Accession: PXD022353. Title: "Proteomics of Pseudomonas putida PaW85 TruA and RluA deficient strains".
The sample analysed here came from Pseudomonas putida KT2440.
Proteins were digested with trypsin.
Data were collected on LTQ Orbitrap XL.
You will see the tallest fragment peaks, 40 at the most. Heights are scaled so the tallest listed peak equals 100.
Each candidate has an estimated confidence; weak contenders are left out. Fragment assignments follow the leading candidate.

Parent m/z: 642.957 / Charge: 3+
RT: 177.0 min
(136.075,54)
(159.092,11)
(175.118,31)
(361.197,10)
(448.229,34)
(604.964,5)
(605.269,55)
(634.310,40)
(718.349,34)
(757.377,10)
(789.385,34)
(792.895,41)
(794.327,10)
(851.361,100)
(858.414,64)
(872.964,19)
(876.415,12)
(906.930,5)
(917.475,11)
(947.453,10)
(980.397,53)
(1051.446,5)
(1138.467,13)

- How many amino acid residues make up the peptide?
  A total of 16 residues.

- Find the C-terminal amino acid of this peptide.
  Arginine [R].

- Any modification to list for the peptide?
  Yes, it is modified: carbamidomethylation on C12.

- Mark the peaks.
  175.12: y1 +R, 361.20: y2 +W, 448.23: y3 +S, 634.31: y4 +W, 794.33: y5 +C[Carbamidomethyl], 851.36: y6 +G, 980.40: y7 +E, 1051.45: y8 +A, 1138.47: y9 +S, 605.27: b5, 718.35: b6 +L, 789.39: b7 +A, 876.42: b8 +S, 947.45: b9 +A, 858.41: b8-H2O, 159.09: immonium W

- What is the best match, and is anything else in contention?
    GREFDLASAEGC[Carbamidomethyl]WSWR | 0.99